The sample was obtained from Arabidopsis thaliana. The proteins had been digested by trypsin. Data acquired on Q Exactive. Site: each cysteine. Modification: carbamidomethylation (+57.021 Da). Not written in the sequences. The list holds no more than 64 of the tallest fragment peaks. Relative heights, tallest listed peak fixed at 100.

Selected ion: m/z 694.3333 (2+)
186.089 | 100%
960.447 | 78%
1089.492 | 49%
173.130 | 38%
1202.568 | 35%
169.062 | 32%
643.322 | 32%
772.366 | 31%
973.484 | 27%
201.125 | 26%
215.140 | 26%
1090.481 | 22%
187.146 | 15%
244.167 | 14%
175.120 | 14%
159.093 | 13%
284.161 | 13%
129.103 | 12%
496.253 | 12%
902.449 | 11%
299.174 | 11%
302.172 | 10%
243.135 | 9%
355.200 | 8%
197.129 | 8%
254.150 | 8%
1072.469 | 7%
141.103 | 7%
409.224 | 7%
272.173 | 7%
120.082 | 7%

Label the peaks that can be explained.
120.082	immonium F
169.062	b2-NH3
175.120	y1
186.089	b2
215.140	internal LE-CO
243.135	internal LE
299.174	b3
409.224	y3
496.253	y4
643.322	y5
772.366	y6
960.447	y8
1072.469	y9-NH3
1089.492	y9
1202.568	y10

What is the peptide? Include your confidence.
{"GQLESTEFSFSR": "very strong, 99%"}

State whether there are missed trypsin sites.
Zero.

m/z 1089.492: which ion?
Ion: y9. m/z: 1089.492. Corresponds to the last 9 residues (ESTEFSFSR), charge 1+.

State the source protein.
Protein CDI (CDI, Q9XIP8), residues 73 to 84; the same sequence is also encoded elsewhere (other genes: 1).

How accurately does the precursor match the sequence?
A theoretical m/z of 694.3281 puts the error at +7.6 ppm.